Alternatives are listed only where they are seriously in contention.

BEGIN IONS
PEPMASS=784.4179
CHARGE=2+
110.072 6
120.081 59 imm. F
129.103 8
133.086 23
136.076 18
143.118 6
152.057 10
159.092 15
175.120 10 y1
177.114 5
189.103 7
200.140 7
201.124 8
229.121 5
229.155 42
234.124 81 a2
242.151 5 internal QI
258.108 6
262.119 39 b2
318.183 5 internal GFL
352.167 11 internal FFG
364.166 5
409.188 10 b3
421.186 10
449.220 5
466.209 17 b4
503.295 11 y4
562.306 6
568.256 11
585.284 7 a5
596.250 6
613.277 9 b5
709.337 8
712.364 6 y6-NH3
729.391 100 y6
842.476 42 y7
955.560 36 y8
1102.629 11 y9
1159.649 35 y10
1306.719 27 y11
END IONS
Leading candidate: [Carbamidomethyl]-GFFGFLLPESQIR [0.60]

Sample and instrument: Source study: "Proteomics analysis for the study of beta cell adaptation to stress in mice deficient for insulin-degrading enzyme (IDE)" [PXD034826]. Derived from Mus musculus. Conditions of this sample: strain: NOD; material: pancreatic islets. Proteins were cut into peptides with trypsin. Mass spectrometer: timsTOF. Multiply charged fragments may be listed at their singly charged m/z, since the data were charge-deconvoluted.